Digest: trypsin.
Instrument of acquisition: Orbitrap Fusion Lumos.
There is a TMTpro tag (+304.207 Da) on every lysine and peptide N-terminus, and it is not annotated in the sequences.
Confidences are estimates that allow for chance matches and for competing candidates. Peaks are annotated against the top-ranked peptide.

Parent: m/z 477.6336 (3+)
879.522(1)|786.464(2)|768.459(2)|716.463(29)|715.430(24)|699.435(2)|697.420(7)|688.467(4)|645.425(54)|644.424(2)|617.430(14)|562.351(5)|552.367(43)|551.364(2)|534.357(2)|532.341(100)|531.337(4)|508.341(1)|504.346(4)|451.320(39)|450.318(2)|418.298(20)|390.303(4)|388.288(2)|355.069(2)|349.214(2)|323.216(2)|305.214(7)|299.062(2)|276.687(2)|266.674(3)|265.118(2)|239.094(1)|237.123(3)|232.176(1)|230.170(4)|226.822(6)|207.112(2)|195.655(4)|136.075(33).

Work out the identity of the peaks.
451.32 = y(1) +K, 552.37 = y(2) +T, 276.69 = y(2)^2, 715.43 = y(3) +Y, 786.46 = y(4) +A, 418.30 = b(1) +I, 532.34 = b(2) +N, 645.43 = b(3) +L, 716.46 = b(4) +A, 879.52 = b(5) +Y, 534.36 = y(2)-H2O, 697.42 = y(3)-H2O, 349.21 = y(3)-H2O^2, 768.46 = y(4)-H2O, 699.44 = b(4)-NH3, 390.30 = a(1), 504.35 = a(2), 617.43 = a(3), 688.47 = a(4), 237.12 = int YT-CO, 265.12 = int YT, 136.08 = Imm-Y, 305.21 = whole tag

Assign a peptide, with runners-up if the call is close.
INLAYTK (secure)

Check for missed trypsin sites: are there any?
Count: 0.

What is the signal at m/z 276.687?
That's y(2)^2 at m/z 276.687, in other words the last 2 residues (TK), charge 2+.